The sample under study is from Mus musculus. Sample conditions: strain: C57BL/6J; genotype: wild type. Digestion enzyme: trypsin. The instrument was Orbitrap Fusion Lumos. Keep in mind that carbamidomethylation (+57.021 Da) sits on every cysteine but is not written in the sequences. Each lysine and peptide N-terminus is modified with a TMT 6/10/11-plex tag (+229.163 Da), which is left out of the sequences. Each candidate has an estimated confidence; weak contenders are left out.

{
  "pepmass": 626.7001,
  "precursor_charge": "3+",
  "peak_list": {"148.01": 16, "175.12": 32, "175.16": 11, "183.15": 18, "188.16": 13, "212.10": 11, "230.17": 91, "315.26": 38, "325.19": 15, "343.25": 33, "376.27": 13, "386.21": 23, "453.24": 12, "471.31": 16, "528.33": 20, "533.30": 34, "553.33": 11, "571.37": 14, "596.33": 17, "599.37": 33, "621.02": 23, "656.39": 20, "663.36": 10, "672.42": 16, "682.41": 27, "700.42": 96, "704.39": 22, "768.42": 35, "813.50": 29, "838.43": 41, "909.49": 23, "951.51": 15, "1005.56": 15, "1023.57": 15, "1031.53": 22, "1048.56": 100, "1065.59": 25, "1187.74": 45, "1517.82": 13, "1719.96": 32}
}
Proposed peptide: IQGATIPINQARPNR - confident, 99%
PTMs: only the fixed ones | Intensity explained: 76% | Bonds covered: 8 of 14 | From protein: Cytosolic 10-formyltetrahydrofolate dehydrogenase (Aldh1l1, Q8R0Y6) | Protein's organism: Mus musculus
Ions assigned: 175.12 is y1, 212.10 is internal PN, 230.17 is cleaved tag, 315.26 is a1, 325.19 is internal PIN, 343.25 is b1, 386.21 is y3, 453.24 is internal PINQ, 471.31 is b2, 528.33 is b3, 533.30 is y9²⁺, 571.37 is a4, 596.33 is y5-NH3, 599.37 is b4, 621.02 is precursor-NH3³⁺, 672.42 is a5, 682.41 is b5-H2O, 700.42 is b5, 704.39 is y13²⁺, 768.42 is y14²⁺, 813.50 is b6, 838.43 is y7-NH3, 951.51 is y8-NH3, 1048.56 is y9-NH3, 1065.59 is y9, 1517.82 is y14-H2O